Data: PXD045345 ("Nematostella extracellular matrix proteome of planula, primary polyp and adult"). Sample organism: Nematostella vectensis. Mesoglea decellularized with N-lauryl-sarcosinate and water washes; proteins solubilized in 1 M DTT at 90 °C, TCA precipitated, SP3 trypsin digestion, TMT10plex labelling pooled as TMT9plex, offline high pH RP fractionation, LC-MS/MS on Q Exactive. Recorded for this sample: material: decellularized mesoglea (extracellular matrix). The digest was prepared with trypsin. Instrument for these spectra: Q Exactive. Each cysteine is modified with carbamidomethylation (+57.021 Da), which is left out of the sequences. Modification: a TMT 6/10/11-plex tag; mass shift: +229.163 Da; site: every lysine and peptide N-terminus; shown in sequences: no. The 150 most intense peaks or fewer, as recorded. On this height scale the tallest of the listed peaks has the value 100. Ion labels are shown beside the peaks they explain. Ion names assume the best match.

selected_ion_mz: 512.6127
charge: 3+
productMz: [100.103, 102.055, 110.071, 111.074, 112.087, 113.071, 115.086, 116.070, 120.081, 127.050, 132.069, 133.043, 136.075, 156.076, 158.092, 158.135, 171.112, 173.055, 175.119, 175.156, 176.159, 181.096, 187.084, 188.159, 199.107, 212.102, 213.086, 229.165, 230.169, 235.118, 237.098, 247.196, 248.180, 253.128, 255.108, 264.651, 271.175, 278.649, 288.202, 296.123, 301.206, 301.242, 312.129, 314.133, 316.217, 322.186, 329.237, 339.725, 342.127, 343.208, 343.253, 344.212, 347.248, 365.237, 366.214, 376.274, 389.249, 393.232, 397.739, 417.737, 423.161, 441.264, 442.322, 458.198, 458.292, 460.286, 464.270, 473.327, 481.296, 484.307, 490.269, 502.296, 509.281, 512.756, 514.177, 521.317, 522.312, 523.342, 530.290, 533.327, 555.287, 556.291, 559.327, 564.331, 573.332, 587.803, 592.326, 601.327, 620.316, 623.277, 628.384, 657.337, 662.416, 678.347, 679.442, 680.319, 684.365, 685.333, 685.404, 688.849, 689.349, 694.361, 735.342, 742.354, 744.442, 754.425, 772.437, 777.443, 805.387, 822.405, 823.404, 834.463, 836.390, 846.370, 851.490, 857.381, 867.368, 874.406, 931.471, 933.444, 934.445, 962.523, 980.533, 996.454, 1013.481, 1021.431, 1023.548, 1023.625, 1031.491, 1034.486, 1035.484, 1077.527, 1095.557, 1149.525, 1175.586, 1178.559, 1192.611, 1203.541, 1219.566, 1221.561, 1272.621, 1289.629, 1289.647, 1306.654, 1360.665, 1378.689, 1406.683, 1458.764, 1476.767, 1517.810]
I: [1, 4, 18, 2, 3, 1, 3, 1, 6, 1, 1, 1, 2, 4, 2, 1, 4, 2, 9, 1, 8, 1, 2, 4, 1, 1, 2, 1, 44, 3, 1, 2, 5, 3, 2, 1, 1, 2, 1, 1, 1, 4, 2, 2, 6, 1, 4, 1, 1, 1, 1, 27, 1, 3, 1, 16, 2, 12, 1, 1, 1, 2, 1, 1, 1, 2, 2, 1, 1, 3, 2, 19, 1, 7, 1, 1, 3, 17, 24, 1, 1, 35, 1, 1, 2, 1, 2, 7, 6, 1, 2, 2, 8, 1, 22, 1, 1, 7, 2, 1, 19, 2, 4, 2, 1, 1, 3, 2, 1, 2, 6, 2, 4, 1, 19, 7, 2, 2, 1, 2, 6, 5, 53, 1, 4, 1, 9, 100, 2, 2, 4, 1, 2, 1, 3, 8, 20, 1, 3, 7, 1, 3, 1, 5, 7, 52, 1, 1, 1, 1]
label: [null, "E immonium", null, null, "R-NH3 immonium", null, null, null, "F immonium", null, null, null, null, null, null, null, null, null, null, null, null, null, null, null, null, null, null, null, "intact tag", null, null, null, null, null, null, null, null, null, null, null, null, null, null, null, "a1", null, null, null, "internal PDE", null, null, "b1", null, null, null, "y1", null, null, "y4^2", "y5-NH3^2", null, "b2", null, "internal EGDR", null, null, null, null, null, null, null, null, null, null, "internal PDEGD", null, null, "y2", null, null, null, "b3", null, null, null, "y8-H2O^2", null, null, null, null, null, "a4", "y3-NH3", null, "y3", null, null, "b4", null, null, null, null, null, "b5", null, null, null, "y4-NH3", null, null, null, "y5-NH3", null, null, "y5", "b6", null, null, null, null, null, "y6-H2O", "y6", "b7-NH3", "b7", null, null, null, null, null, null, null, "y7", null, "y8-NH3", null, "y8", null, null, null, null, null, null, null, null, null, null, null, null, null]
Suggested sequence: NPDEGDRFK
Estimated probability: 0.99
Other candidates: none close
Chemical formula: C61[13C]8H108N16[15N]2O21
Monoisotopic mass: 1534.8146 Da
Error: +1.1 ppm
Intensity explained: 40%
Bond coverage: 8 of 8
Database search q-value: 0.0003
Protein: DnaJ homolog subfamily A member 1 (NEMVEDRAFT_v1g241689, A7RZ26)
Protein positions: 38-46